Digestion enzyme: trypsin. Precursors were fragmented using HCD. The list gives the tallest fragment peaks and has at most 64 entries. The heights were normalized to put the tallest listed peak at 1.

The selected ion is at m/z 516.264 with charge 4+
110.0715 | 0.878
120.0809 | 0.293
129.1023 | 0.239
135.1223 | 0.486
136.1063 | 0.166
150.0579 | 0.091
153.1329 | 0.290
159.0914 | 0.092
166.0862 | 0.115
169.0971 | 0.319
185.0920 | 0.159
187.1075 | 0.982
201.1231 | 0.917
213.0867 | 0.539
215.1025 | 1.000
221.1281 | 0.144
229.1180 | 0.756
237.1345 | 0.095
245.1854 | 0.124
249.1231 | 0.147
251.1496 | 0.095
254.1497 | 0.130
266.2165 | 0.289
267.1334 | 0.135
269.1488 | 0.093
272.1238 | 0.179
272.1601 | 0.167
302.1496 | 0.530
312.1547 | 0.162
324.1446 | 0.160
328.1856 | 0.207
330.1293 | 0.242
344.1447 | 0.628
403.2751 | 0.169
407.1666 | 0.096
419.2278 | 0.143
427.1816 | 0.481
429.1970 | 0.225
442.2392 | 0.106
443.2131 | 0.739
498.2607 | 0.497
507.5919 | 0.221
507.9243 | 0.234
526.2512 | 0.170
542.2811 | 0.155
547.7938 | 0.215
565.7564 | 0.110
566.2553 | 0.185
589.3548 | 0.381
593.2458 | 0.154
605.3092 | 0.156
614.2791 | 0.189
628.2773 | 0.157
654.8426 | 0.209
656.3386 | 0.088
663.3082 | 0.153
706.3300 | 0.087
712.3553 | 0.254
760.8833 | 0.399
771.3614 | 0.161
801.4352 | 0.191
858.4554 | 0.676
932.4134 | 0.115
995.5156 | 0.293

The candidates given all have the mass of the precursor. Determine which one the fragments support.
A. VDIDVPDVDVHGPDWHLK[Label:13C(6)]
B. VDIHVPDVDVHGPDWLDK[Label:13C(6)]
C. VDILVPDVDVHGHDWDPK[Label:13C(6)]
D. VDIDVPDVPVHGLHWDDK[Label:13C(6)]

Answer: A

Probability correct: 0.99
Identified fragments:
215.1025	b_2
187.1075	a_2
201.1231	internal DI-CO
110.0715	immonium H
229.1180	internal DI
443.2131	b_4
858.4554	y_7
344.1447	internal DID
213.0867	internal PD
498.2607	y_8++
135.1223	y_1-H2O
427.1816	internal DVPD
760.8833	y_13++
589.3548	y_4
995.5156	y_8
153.1329	y_1
266.2165	y_2
712.3553	y_12++
330.1293	internal DVD
507.9243	y_13+++ isotope
429.1970	internal DVDV
507.5919	y_13+++
547.7938	y_9++
654.8426	y_11++
328.1856	b_3
801.4352	y_6
526.2512	internal PDVDV
403.2751	y_3
136.1063	y_1-NH3
312.1547	internal DVP
324.1446	internal WH
185.0920	internal PD-CO
605.3092	y_10++
542.2811	b_5
663.3082	internal PDVDVH
407.1666	internal HGPD
237.1345	internal VH
251.1496	internal HL
159.0914	immonium W